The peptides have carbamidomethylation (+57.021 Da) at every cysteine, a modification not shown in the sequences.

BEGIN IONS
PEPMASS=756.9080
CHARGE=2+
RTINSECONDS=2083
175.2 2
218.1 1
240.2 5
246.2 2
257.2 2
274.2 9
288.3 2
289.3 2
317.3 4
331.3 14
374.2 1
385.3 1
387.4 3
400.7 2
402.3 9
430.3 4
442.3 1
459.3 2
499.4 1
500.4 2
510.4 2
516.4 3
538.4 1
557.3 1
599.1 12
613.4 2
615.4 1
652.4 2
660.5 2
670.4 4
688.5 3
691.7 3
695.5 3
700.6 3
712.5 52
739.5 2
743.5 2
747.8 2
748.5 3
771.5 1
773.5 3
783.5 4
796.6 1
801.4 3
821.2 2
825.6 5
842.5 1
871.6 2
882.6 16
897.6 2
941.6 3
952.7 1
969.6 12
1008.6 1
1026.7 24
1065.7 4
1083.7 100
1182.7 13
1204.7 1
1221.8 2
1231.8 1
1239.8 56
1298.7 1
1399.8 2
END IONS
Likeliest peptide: LCGVGGSGIPVEVLR
Match probability: 0.90
Theoretical neutral mass: 1511.8130 Da; Error: -7.6 ppm; Backbone bonds with an ion: 14 of 14; Precursor neutral mass: 1511.801 Da; Stretches of unproven order: none
Peaks accounted for: 1083.7 [y11]; 1239.8 [y13]; 712.5 [y6]; 1026.7 [y10]; 882.6 [y8]; 331.3 [b3]; 1182.7 [y12]; 969.6 [y9]; 274.2 [b2]; 402.3 [a4]; 825.6 [y7]; 783.5 [b9-H2O]; 670.4 [b8-H2O]; 430.3 [b4]; 1065.7 [y11-H2O]; 801.4 [b9]; 773.5 [a9]; 516.4 [y4]; 688.5 [b8]; 387.4 [y3]; 700.6 [y14++]; 695.5 [y6-NH3]; 1221.8 [y13-H2O]; 246.2 [a2]; 660.5 [a8]; 257.2 [b2-NH3]; 288.3 [y2]; 1399.8 [y14]; 175.2 [y1]; 615.4 [y5]

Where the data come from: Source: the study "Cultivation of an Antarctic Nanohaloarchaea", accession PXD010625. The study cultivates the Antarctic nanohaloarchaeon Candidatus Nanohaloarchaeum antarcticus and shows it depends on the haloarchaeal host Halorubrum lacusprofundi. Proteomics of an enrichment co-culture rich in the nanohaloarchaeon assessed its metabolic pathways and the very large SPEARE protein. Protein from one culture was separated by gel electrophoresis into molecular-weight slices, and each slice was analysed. Sample conditions: run type: fraction series; organism: Candidatus Nanohaloarchaeum antarcticus with Halorubrum lacusprofundi (enrichment co-culture); material: cells (whole cell protein extract); extract: SDS-PAGE gel slice, in-gel trypsin digest; fraction: gel slice 52-95 kDa. Proteins were cut into peptides with trypsin. Measured on Orbitrap Fusion Lumos. The fragment scans are low resolution (about ±0.5 m/z).